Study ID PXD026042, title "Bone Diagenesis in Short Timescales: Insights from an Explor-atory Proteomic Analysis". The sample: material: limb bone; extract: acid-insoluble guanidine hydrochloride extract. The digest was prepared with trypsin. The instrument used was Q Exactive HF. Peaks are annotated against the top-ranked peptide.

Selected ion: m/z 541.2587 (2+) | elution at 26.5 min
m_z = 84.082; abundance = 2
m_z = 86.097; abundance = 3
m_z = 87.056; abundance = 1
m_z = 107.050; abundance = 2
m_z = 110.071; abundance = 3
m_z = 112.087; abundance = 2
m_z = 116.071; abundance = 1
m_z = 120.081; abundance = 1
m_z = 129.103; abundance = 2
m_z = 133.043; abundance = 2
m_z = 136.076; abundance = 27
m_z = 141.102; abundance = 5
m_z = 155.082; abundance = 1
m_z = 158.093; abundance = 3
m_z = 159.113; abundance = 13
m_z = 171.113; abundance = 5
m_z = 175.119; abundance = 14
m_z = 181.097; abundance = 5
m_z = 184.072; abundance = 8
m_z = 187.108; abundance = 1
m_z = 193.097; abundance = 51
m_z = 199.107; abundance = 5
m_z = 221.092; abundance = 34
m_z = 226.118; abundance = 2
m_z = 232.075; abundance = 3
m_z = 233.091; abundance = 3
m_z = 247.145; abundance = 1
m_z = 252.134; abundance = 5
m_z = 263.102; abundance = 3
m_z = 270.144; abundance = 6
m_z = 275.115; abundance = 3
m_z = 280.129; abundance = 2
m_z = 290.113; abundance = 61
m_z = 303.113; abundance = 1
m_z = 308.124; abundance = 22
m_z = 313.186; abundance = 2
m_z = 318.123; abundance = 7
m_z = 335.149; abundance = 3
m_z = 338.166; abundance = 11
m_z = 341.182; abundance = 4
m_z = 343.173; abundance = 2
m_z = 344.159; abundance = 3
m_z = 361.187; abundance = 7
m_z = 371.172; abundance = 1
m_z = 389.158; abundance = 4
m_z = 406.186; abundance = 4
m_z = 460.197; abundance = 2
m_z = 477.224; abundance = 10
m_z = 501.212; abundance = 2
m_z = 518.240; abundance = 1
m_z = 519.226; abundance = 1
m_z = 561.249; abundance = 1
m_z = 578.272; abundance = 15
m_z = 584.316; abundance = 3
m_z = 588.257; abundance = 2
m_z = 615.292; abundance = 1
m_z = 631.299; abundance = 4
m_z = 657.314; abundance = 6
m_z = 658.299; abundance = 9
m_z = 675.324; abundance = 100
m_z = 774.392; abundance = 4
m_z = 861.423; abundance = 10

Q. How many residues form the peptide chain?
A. Number of residues: 10.

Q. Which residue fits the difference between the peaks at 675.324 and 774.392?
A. The spacing comes out at 99.068. That corresponds to valine (V), residue mass 99.068.

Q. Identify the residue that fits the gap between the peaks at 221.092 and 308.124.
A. The separation is 87.032, consistent with serine (S) at residue mass 87.032.

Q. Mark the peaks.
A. 175.119 [y1] | 335.149 [y2] | 406.186 [y3] | 477.224 [y4] | 578.272 [y5] | 675.324 [y6] | 338.166 [y6^2+] | 774.392 [y7] | 861.423 [y8] | 221.092 [b2] | 308.124 [b3] | 158.093 [y1-NH3] | 318.123 [y2-NH3] | 389.158 [y3-NH3] | 460.197 [y4-NH3] | 561.249 [y5-NH3] | 657.314 [y6-H2O] | 658.299 [y6-NH3] | 290.113 [b3-H2O] | 193.097 [a2] | 280.129 [a3] | 159.113 [SV-CO internal] | 171.113 [PT-CO internal] | 181.097 [PT-H2O internal] | 187.108 [SV internal] | 199.107 [PT internal] | 232.075 [AC(+57.02) internal] | 252.134 [PTA-H2O internal] | 270.144 [PTA internal] | 303.113 [AAC(+57.02) internal] | 341.182 [PTAA internal] | 501.212 [PTAAC(+57.02) internal] | 112.087 [immonium R-NH3] | 133.043 [immonium C(cam)] | 136.076 [immonium Y]

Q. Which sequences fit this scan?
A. GYSVPTAAC(+57.02)R (99%)

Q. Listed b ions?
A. b2 and b3.

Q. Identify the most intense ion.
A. The peak at m/z 675.324 is y6: the last 6 residues (PTAACR), charge 1+.